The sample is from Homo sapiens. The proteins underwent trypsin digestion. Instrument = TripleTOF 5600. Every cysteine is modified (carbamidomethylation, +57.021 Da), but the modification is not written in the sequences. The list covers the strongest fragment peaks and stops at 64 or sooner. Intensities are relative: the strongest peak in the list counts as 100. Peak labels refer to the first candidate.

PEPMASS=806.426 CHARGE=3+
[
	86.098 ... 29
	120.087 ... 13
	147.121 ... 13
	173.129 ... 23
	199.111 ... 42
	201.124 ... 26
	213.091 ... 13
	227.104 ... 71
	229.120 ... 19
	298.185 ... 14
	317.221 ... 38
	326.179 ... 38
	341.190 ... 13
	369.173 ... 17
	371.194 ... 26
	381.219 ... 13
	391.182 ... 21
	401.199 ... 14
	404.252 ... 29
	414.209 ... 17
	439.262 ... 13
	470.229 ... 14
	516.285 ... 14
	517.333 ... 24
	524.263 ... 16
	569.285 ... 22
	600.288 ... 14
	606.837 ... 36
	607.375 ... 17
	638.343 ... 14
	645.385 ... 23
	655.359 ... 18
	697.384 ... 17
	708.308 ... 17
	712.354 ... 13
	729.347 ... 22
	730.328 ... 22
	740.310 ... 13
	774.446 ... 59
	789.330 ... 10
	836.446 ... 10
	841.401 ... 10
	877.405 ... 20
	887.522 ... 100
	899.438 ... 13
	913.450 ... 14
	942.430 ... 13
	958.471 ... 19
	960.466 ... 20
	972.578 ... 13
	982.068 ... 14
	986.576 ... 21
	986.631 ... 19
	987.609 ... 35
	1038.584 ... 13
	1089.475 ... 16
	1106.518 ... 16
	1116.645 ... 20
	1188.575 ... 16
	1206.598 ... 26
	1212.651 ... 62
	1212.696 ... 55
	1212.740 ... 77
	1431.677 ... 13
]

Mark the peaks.
y8+: 887.522
y7+: 774.446
y11+: 1212.696
y3+: 317.221
y11++: 606.837
y4+: 404.252
Imm-L/I: 86.098
LEQ internal: 371.194
a2+: 201.124
y5+: 517.333
y6+: 645.385
b7+: 729.347
y9+: 986.576
b2+: 229.120
b10-NH3+: 1089.475
b10+: 1106.518
b6+: 600.288
b13+: 1431.677
b4-H2O+: 381.219
y15-NH3++: 836.446

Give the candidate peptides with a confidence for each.
1. LDLGSNEFTEVPEVLEQLSGLK | secure, 99%

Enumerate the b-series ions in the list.
b2, b6, b7, b10 and b13.